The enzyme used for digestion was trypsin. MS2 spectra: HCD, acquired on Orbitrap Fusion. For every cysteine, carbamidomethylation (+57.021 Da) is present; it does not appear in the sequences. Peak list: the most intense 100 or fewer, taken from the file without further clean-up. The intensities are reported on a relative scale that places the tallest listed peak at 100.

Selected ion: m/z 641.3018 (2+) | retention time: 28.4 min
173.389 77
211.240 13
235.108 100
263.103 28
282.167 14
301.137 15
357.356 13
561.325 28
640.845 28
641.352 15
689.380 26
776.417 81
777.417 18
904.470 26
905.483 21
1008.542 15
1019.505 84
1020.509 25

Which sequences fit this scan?
DFDQSQAETLK
Confidence: 0.99
Other candidates: none

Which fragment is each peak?
y5 561.325, y6 +Q 689.380, y7 +S 776.417, y8 +Q 904.470, y9 +D 1019.505, b2 +DF 263.103, a2 235.108, y7 13C 777.417, y9 13C 1020.509

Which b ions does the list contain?
b2.

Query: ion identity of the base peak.
You are looking at a2 at m/z 235.108, which corresponds to the first 2 residues (DF), charge 1+, minus CO.

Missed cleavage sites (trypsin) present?
None were missed.

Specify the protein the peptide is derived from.
Leucine-specific-binding protein (livK, A0A0D8FQH3), residues 196 to 206.